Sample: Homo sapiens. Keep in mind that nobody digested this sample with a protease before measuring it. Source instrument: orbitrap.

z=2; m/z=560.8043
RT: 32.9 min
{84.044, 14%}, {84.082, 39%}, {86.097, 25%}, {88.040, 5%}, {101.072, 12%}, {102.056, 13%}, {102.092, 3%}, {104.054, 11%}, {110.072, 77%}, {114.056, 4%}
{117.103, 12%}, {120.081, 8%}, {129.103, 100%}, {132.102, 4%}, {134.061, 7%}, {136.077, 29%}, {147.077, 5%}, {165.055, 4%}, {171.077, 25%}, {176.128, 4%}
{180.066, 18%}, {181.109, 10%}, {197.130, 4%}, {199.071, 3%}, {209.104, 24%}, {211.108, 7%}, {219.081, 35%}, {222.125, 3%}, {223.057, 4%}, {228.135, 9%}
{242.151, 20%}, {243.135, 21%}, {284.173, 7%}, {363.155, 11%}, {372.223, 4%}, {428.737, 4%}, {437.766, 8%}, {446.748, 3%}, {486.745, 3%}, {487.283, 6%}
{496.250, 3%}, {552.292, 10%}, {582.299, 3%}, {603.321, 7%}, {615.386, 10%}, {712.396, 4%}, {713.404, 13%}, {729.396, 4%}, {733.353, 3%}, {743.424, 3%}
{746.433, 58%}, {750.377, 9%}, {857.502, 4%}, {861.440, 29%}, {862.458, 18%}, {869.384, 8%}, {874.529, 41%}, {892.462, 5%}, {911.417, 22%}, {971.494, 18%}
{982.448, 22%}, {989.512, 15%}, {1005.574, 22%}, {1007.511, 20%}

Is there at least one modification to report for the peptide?
No, none.

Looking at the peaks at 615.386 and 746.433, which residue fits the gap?
A residue mass of 131.040, that of methionine (M), matches the observed gap of 131.047.

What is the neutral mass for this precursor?
Take the m/z, subtract 1.00728, multiply what remains by 2, and you get 1119.594 Da.

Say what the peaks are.
y1 at 132.102, y5 at 615.386, y6 at 746.433, y7 at 874.529, y7 2+ at 437.766, y8 at 1005.574, b6 at 733.353, b7 at 861.440, b8 at 989.512, y2-H2O at 242.151, y2-NH3 at 243.135, y6-NH3 at 729.396, y7-NH3 at 857.502, b8-H2O at 971.494, b8-NH3 2+ at 486.745, a1 at 88.040, a2 at 219.081, parent-NH3 2+ at 552.292, internal KMRA at 487.283, immonium Q-NH3 at 84.044, immonium K-NH3 at 84.082, immonium L/I at 86.097, immonium Q at 101.072, immonium M at 104.054

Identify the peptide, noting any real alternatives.
DMKMRAKQL
P(correct): 99%

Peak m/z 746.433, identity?
mz=746.433; ion=y6; description=the last 6 residues (MRAKQL), charge 1+